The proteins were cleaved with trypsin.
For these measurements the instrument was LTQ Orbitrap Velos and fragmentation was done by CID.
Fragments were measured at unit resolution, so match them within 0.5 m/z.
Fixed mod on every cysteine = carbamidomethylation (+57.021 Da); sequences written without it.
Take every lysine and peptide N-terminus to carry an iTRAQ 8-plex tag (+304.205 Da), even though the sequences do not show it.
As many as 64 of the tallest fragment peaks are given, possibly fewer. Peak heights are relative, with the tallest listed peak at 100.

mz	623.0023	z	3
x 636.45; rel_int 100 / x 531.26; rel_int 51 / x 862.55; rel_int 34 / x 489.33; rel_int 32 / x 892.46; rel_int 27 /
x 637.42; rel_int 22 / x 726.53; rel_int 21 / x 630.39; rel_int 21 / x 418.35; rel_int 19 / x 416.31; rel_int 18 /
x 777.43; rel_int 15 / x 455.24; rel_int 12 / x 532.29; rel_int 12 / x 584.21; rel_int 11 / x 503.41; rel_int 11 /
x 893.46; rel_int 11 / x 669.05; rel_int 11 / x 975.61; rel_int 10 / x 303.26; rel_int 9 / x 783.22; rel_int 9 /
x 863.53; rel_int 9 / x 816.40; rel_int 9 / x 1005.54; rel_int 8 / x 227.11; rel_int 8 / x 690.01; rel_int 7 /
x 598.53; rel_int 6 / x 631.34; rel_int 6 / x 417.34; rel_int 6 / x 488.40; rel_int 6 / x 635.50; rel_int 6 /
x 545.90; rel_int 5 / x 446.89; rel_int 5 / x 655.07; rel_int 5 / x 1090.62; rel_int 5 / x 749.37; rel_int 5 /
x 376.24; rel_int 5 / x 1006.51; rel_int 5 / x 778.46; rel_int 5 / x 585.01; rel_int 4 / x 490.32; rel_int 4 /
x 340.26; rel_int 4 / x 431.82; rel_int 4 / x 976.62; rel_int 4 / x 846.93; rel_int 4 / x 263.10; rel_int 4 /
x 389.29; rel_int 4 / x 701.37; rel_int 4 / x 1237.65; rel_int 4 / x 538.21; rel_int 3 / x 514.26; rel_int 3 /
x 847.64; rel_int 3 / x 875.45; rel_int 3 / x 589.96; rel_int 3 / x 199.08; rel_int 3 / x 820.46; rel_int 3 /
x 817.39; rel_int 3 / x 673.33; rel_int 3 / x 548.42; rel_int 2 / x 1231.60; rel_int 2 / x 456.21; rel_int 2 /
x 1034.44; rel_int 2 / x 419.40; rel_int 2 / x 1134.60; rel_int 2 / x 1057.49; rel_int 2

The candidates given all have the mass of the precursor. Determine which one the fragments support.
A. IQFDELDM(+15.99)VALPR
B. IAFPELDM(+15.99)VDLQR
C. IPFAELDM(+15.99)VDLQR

Pick B, IAFPELDM(+15.99)VDLQR.

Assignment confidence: secure
Identified fragments:
mz,ion
303.26,y2
389.29,y6^2+
416.31,y3
417.34,y3 13C
418.35,b1
419.40,b1 13C
446.89,y7^2+
488.40,b6^2+
489.33,b2
490.32,b2 13C
503.41,y8^2+
514.26,y4-17
531.26,y4
532.29,y4 13C
545.90,b7^2+
630.39,y5
631.34,y5 13C
636.45,b3
637.42,b3 13C
669.05,b9^2+
690.01,y11^2+
726.53,b10^2+
777.43,y6
778.46,y6 13C
783.22,b11^2+
862.55,b5
863.53,b5 13C
875.45,y7-17
892.46,y7
893.46,y7 13C
975.61,b6
976.62,b6 13C
1005.54,y8
1006.51,y8 13C
1090.62,b7
1134.60,y9
1231.60,y10
1237.65,b8